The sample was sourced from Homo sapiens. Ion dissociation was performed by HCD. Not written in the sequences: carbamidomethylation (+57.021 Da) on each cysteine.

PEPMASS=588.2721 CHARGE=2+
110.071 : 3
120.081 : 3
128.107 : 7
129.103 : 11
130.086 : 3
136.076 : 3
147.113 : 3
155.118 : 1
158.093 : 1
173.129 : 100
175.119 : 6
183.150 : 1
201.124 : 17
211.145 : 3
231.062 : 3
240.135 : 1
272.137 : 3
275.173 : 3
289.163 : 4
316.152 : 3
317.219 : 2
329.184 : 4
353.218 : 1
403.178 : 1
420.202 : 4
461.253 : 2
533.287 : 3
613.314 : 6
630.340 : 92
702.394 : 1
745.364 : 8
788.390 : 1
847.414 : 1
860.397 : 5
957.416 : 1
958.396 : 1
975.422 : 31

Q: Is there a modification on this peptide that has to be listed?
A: No reportable modification.

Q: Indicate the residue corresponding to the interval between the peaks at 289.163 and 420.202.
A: Gap: 131.039 | Match: methionine (M) | Residue mass: 131.040

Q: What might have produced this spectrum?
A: TVDDDPLMNR (0.99)

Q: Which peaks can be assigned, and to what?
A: 173.129: a2, 630.340: y5, 975.422: y8, 201.124: b2, 745.364: y6, 175.119: y1, 613.314: y5-NH3, 860.397: y7, 420.202: y3, 289.163: y2, 272.137: y2-NH3, 533.287: y4, 231.062: internal DD, 316.152: b3, 211.145: internal PL, 183.150: internal PL-CO, 958.396: y8-NH3, 403.178: y3-NH3, 957.416: y8-H2O, 158.093: y1-NH3